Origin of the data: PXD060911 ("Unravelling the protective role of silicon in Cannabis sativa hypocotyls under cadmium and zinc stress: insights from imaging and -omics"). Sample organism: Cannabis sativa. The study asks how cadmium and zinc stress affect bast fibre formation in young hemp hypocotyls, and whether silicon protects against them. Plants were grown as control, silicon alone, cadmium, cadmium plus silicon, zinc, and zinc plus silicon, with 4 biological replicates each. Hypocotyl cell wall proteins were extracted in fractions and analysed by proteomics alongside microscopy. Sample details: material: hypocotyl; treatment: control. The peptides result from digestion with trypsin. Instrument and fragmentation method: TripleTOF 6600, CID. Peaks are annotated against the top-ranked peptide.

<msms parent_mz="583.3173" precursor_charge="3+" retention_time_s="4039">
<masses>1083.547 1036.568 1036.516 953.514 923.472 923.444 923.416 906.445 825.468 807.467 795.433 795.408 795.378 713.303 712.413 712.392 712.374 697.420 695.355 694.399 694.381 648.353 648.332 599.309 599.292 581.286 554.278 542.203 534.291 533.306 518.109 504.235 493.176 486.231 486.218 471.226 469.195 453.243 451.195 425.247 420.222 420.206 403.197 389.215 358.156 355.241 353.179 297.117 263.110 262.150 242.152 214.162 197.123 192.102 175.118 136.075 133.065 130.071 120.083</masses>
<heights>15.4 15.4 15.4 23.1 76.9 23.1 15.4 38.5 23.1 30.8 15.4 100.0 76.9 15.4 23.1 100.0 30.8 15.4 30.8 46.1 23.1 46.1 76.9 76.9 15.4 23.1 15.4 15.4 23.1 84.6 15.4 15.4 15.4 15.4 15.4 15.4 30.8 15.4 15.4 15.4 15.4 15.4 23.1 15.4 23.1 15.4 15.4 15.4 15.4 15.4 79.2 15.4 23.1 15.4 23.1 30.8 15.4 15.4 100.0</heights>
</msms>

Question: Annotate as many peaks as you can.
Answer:
m/z 175.118: y1 +R
m/z 262.150: y2 +S
m/z 420.222: y4 +AS
m/z 533.306: y5 +L
m/z 648.332: y6 +D
m/z 795.408: y7 +F
m/z 923.444: y8 +Q
m/z 1036.516: y9 +L
m/z 242.152: b2 +QI
m/z 486.218: b4 +ED
m/z 599.309: b5 +I
m/z 712.392: b6 +L
m/z 825.468: b7 +L
m/z 953.514: b8 +Q
m/z 403.197: y4-NH3
m/z 906.445: y8-NH3
m/z 453.243: y8-H2O^2
m/z 353.179: b3-H2O
m/z 469.195: b4-NH3
m/z 581.286: b5-H2O
m/z 694.381: b6-H2O
m/z 695.355: b6-NH3
m/z 807.467: b7-H2O
m/z 1083.547: b9-NH3
m/z 214.162: a2
m/z 358.156: internal IED
m/z 389.215: internal LQF
m/z 120.083: imm. F

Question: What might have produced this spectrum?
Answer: QIEDILLQFDLASSR
Certainty: 0.99

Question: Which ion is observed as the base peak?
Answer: The ion at m/z 120.083 is imm. F, corresponding to the immonium ion of phenylalanine.

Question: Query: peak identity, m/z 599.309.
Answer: m/z 599.309 is b5: the first 5 residues (QIEDI), charge 1+.